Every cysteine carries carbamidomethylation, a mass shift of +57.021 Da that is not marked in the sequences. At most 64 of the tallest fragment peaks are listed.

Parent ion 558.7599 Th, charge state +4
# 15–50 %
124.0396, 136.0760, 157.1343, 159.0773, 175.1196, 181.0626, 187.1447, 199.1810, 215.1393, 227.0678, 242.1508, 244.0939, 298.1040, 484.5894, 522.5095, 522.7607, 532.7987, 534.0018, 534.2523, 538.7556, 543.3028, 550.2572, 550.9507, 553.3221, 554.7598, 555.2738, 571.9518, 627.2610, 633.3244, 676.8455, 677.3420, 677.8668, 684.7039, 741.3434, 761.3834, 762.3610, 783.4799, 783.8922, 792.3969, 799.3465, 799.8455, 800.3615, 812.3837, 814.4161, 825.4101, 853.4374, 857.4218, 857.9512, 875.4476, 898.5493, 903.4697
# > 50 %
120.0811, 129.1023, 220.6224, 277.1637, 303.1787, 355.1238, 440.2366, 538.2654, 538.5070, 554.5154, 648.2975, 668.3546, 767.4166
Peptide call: QDAGM(+15.99)FDVSHM(+15.99)TIVDLHGAR
Conf.: very strong, 99%
Modified residues: oxidation on M5 and oxidation on M11 | Calculated mass: 2231.0099 Da | Precursor mass error: +0.2 ppm | Backbone bonds with an ion: 12 of 19 | Precursor neutral mass: 2231.010 Da | Residues whose order the peaks leave open: Q1-D2, A3-M5, H10-I13, G18-A19
Ion assignments: 120.0811 [imm. F]; 175.1196 [y1]; 187.1447 [TI-CO internal]; 215.1393 [TI internal]; 220.6224 [y4^2+]; 227.0678 [b2-NH3]; 244.0939 [b2]; 277.1637 [y5^2+]; 298.1040 [b3-NH3]; 303.1787 [y3]; 355.1238 [b4-NH3]; 440.2366 [y4]; 484.5894 [y13^3+]; 553.3221 [y5]; 571.9518 [y15^3+]; 633.3244 [y11^2+]; 668.3546 [y6]; 676.8455 [y12^2+]; 677.3420 [y12^2+ M+1]; 767.4166 [y7]; 783.8922 [y14^2+]; 857.4218 [y15^2+]

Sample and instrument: The protein sample was treated with trypsin for digestion. Fragmentation: HCD; instrument: LTQ Orbitrap Elite.